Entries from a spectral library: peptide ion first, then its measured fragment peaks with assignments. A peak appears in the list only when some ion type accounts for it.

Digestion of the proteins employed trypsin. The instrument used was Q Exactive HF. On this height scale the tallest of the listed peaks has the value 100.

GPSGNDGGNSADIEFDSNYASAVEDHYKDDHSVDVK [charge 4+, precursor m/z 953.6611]
120.081;82 [imm. F] | 127.087;11 [a_2] | 129.102;18 [y_1-H2O] | 130.086;9 [y_1-NH3] | 136.076;35 [imm. Y]
147.113;20 [y_1] | 155.081;10 [b_2] | 201.123;32 [internal DI-CO] | 202.082;17 [internal NS] | 229.118;13 [internal DI]
235.108;12 [internal YA] | 242.113;10 [b_3] | 243.134;12 [internal IE] | 246.181;51 [y_2] | 263.103;19 [internal FD]
274.103;13 [internal SAD] | 317.108;10 [internal DSN] | 358.162;9 [internal DIE] | 361.208;27 [y_3] | 365.146;10 [internal SNY]
396.153;11 [b_5-NH3] | 460.276;15 [y_4] | 528.205;24 [b_6] | 547.308;22 [y_5] | 568.201;9 [b_7-NH3]
671.827;9 [y_11^2] | 684.368;46 [y_6] | 738.276;12 [b_9-H2O] | 739.267;12 [b_9-NH3] | 756.289;18 [b_9]
799.395;20 [y_7] | 825.310;10 [b_10-H2O] | 826.302;14 [b_10-NH3] | 897.329;11 [b_11-NH3] | 914.412;20 [y_8]
922.428;19 [y_16^2] | 957.942;27 [y_17^2] | 1011.376;13 [b_12-H2O] | 1012.366;15 [b_12-NH3] | 1029.385;100 [b_12]
1042.514;16 [y_9] | 1124.460;9 [b_13-H2O] | 1125.458;10 [b_13-NH3] | 1142.472;13 [b_13] | 1197.529;11 [y_21^2]
1205.574;14 [y_10] | 1271.529;22 [b_14] | 1342.632;18 [y_11]
Assignment confidence: 0.99